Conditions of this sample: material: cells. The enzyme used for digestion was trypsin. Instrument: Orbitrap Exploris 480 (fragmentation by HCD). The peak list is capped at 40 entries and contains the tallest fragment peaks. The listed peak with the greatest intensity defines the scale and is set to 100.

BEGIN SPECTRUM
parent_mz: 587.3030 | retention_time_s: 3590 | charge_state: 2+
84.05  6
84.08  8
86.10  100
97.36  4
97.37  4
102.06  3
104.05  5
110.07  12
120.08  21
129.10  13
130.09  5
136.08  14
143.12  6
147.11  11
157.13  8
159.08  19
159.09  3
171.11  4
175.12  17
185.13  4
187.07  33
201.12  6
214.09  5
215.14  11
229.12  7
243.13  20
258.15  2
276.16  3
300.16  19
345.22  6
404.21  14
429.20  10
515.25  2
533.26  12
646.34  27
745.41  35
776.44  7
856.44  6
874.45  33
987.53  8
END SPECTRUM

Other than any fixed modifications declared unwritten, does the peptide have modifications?
None.

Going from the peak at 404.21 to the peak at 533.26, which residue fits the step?
The peaks are 129.05 apart, matching glutamate (E) with residue mass 129.04.

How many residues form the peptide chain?
11 residues.

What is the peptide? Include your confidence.
DALEVLEGAEK, very strong

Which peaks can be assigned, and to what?
ion	m/z
immonium E-H2O	84.05
immonium K-NH3	84.08
immonium L/I	86.10
immonium E	102.06
y1-H2O+	129.10
y1-NH3+	130.09
y1+	147.11
internal-AL-CO	157.13
a2+	159.08
internal-AL	185.13
b2+	187.07
internal-EV-CO	201.12
internal-LE-CO	215.14
internal-EV	229.12
internal-LE	243.13
y2-H2O+	258.15
y2+	276.16
b3+	300.16
y4+	404.21
b4+	429.20
y5+	533.26
y6+	646.34
y7+	745.41
y8-H2O+	856.44
y8+	874.45
y9+	987.53

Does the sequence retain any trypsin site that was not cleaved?
There are none.

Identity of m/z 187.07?
At m/z 187.07: b2+, corresponding to the first 2 residues (DA), charge 1+.

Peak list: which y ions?
y1, y2, y4, y5, y6, y7, y8 and y9.